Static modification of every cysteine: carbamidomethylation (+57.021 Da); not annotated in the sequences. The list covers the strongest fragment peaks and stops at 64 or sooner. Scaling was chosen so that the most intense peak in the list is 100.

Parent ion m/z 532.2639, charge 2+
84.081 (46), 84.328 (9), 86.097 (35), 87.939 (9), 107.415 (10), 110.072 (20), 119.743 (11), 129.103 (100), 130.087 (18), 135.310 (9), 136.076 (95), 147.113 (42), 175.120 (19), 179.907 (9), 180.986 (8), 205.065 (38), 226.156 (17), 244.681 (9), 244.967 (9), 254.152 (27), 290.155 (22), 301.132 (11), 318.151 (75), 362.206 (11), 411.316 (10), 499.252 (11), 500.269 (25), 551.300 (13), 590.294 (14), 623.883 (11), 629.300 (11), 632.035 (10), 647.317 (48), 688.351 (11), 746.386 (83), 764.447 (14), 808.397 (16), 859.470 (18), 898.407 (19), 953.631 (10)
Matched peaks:
147.113 → y1 +K
362.206 → y4 +GTG
590.294 → y6 +NN
647.317 → y7 +G
746.386 → y8 +V
859.470 → y9 +I
205.065 → b2 +M(+15.99)G
318.151 → b3 +I
129.103 → y1-18
130.087 → y1-17
629.300 → y7-18
254.152 → b3-64
290.155 → a3
500.269 → precursor-64^2
84.081 → imm(K-17)
86.097 → imm(L/I)
What it could be: {"M(+15.99)GIVGNNGTGK": "99%"}
Monoisotopic mass: 1062.5128 Da | Mass error: +0.4 ppm | Matched intensity: 62% | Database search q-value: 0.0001 | Observed mass: 1062.513 Da | Order taken from the database: M1-G2, G8-G10

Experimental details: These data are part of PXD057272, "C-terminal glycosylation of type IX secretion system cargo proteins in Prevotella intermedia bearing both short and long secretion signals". The sample was obtained from Prevotella intermedia ATCC 25611 = DSM 20706. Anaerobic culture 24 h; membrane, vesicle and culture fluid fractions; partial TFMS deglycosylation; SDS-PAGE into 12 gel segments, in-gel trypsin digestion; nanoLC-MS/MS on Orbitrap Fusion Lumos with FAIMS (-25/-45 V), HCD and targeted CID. Conditions of this sample: strain: ATCC 25611; medium: brain-heart infusion and tryptic soy broth with hemin, vitamin K and cysteine; time: 24 h growth. The protein sample was treated with trypsin for digestion. Instrument | Orbitrap Fusion Lumos.